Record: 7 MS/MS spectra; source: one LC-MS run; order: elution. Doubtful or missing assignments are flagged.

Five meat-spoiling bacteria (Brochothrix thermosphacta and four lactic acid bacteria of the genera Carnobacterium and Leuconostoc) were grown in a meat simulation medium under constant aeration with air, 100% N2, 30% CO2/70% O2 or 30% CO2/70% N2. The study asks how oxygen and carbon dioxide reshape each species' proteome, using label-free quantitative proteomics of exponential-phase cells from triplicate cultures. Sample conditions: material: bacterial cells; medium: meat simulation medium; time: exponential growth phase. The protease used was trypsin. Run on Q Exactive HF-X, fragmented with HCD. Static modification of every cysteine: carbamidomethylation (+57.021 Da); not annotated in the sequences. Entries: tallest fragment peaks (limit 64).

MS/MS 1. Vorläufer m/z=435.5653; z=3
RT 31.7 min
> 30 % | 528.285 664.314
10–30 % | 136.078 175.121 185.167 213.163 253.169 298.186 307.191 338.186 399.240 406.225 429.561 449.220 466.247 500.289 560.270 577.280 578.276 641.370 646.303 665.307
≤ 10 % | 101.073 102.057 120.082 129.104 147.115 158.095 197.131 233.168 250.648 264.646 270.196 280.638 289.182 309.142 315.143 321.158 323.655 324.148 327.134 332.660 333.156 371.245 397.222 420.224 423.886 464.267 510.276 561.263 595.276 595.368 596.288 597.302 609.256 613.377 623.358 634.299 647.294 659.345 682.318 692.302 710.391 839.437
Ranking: {"LREEISE[-18.0106]QYR": "more likely than not, 65%", "LREEIS[-18.0106]EQYR": "less likely, 25%"}
Too few site-determining ions to place the modification firmly.
Peaks accounted for for the first candidate:
101.07  immonium Q
102.06  immonium E
136.08  immonium Y
158.10  y1-NH3+
175.12  y1+
253.17  b2-NH3+
264.65  b4++
270.20  b2+
321.16  y2-NH3+
323.66  y5-H2O++
324.15  y5-NH3++
327.13  internal-SE[-18.0106]Q
332.66  y5++
338.19  y2+
371.25  a3+
399.24  b3+
420.22  b7++
429.56  p-H2O+++
449.22  y3-NH3+
466.25  y3+
500.29  a4+
510.28  b4-H2O+
528.29  b4+
577.28  y4+
613.38  a5+
623.36  b5-H2O+
641.37  b5+
646.30  y5-H2O+
664.31  y5+
710.39  b6-H2O+
839.44  b7+

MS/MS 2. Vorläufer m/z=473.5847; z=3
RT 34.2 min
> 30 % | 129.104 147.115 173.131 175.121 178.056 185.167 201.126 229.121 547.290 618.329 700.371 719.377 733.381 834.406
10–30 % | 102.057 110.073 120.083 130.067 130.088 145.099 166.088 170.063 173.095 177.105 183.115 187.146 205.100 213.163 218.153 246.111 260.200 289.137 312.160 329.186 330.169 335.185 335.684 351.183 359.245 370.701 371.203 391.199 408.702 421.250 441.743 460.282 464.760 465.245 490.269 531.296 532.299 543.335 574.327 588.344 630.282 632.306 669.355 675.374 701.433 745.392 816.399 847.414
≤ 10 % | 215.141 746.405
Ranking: {"KDQEELTNLEAK selected as M+1": "highly likely, 90%"}
Peaks accounted for:
102.06  immonium E
129.10  y1-H2O+
130.09  y1-NH3+
147.12  y1+
201.13  y2-NH3+
218.15  y2+
329.19  y3-H2O+
330.17  y3-NH3+
460.28  y4+
574.33  y5+
630.28  b5+
675.37  y6+

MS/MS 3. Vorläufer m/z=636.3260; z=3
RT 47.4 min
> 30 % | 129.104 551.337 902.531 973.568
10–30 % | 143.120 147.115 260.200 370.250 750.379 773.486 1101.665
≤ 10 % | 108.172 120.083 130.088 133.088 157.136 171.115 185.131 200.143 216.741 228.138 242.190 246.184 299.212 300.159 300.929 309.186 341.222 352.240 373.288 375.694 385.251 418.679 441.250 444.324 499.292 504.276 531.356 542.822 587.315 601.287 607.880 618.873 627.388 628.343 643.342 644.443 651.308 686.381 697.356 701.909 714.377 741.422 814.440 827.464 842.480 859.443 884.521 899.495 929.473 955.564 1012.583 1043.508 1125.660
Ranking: {"GDTAKIEVDNIVM[+15.9949]EEVK selected as M+1": "more likely than not, 80%", "GDTAKIEVDN[+0.9840]IVM[+15.9949]EEVK": "less likely, 5%"}
The extra dalton could be deamidation or an isotope peak.
Peaks accounted for for the first candidate:
129.10  y1-H2O+
130.09  y1-NH3+
147.12  y1+
246.18  y2+
375.69  y6++
504.28  y4+
587.32  y5-CH4SO+
628.34  b12++
651.31  y5+
686.38  y6-CH4SO+
697.36  b7-H2O+
750.38  y6+
814.44  b8+
929.47  b9+
1043.51  b10+

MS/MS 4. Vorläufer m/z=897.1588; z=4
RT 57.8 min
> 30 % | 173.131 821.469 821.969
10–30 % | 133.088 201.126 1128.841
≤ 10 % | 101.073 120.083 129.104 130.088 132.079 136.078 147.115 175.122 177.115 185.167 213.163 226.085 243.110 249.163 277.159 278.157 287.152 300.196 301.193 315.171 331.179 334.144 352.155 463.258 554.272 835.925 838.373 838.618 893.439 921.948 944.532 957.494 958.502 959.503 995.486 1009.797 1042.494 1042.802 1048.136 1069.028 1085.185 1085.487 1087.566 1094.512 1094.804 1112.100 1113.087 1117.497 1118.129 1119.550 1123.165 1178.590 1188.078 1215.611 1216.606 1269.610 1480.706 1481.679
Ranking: {"TVNQDDN[+0.9840]EMYHTFFGDTAGRPGTEFTVFEMK": "about even, 40%", "TVNQDDNEMYHTFFGDTAGRPGTEFTVFEMK selected as M+1": "about even, 40%", "TVNQ[+0.9840]DDNEMYHTFFGDTAGRPGTEFTVFEMK": "less likely, 10%"}
The extra dalton could be deamidation or an isotope peak.
Peaks accounted for for the first candidate:
101.07  immonium Q
120.08  immonium F
129.10  y1-H2O+
130.09  y1-NH3+
136.08  immonium Y
147.12  y1+
173.13  a2+
201.13  b2+
278.16  y2+
315.17  b3+
554.27  y4+
835.93  y15++
893.44  y16++
921.95  y17++
995.49  y18++
1069.03  y19++
1119.55  y20++
1188.08  y21++
1269.61  y22++

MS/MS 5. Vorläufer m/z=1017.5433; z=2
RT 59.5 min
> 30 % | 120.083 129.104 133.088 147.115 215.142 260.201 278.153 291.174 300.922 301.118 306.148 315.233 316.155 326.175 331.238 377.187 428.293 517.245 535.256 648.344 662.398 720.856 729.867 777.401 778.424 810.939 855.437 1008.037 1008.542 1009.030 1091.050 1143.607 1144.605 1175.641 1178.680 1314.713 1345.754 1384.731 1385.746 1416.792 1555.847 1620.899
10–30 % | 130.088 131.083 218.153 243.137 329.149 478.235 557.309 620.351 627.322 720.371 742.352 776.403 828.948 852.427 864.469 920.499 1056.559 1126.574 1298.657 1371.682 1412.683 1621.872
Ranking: {"N[+0.9840]GQIGFAGLDVFKEEPLAK": "highly likely, 90%", "NGQ[+0.9840]IGFAGLDVFKEEPLAK": "less likely, 5%"}
Too few site-determining ions to place the modification firmly.
Peaks accounted for for the first candidate:
120.08  immonium F
129.10  y1-H2O+
130.09  y1-NH3+
147.12  y1+
218.15  y2+
301.12  b3+
331.24  y3+
428.29  y4+
810.94  y15++
852.43  b16++
1008.54  p-H2O++
1009.03  p-NH3++
1175.64  y10+
1345.75  y12+
1416.79  y13+

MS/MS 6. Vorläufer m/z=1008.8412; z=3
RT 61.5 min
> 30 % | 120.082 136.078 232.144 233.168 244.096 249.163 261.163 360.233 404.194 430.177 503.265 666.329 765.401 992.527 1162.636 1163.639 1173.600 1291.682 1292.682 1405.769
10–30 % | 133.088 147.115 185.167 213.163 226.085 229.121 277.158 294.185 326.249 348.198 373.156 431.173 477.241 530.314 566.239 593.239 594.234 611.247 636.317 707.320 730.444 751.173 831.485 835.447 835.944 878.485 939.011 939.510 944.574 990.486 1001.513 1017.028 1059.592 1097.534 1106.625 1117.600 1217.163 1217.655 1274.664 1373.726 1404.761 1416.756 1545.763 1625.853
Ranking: {"IFVVEQNCPYQDIDELDLTSLHVFK selected as M+2": "about even, 40%", "IFVVEQN[+0.9840]CPYQDIDELDLTSLHVFK selected as M+1": "less likely, 20%", "IFVVEQNCPYQ[+0.9840]DIDELDLTSLHVFK selected as M+1": "less likely, 20%", "IFVVEQ[+0.9840]NCPYQDIDELDLTSLHVFK selected as M+1": "less likely, 5%"}
The extra dalton could be deamidation or an isotope peak.
Peaks accounted for for the first candidate:
120.08  immonium F
136.08  immonium Y
147.12  y1+
233.17  a2+
261.16  b2+
277.16  y2-NH3+
294.19  y2+
360.23  b3+
530.31  y4+
831.49  y7+
944.57  y8+
990.49  b8+
1017.03  y17++
1059.59  y9+
1416.76  y12+

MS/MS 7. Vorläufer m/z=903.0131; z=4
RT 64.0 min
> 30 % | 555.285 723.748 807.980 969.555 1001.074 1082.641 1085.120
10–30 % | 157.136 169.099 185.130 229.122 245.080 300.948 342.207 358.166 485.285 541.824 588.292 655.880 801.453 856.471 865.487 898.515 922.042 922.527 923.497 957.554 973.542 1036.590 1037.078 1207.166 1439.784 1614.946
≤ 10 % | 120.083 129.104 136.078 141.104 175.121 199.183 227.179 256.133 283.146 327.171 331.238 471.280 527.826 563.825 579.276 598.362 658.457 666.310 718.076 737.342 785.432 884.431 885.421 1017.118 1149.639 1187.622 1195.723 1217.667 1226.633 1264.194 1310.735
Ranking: {"AIAM[+15.9949]KPDILLLDEPASALDPISTSKVEDTLLALK selected as M+1": "highly likely, 90%"}
Peaks accounted for:
129.10  y1-H2O+
141.10  internal-PA-CO
157.14  a2+
169.10  internal-PA
185.13  b2+
199.18  internal-IL-CO
227.18  internal-IL
229.12  internal-DI
245.08  internal-DE
256.13  internal-PAS
327.17  internal-PASA
331.24  y3+
342.21  internal-DIL
358.17  internal-LDE
485.29  b9++
541.82  b10++
555.29  internal-PASALD
598.36  b11++
655.88  b12++
658.46  y6+
723.75  y21+++
807.98  y15++
856.47  b8+
865.49  y16++
898.52  p-NH3++++
922.04  y17++
957.55  y18++
969.56  b9+
1001.07  y19++
1036.59  y20++
1082.64  b10+
1085.12  y21++
1149.64  y22++
1195.72  b11+
1207.17  y23++
1439.78  b13+
1614.95  y15+